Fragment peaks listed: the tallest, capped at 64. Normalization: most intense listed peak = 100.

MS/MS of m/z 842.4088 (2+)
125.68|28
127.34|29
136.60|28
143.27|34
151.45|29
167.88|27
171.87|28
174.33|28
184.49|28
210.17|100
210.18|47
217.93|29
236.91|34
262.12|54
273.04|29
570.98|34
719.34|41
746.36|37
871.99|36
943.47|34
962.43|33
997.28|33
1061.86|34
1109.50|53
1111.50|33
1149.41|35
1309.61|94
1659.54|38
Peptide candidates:
- GTYNSWREEVSLSR - 60%
Ion assignments: 746.36 = b13-H2O++, 1309.61 = b11

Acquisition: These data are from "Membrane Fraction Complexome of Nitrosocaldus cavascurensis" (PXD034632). Sample source (organism): Candidatus Nitrosocaldus cavascurensis. Experimental condition: material: cell membrane fraction; medium: freshwater medium with 1 mM ammonium chloride and 1 mM pyruvate; setting: bioreactor batch culture at 68 °C, pH 7.0; extract: n-dodecyl-beta-D-maltoside solubilized membrane proteins, blue-native PAGE gel bands. Digest: trypsin. Data acquired on Q Exactive HF. Fragment peaks have been charge-reduced to 1+ wherever their charge could be determined.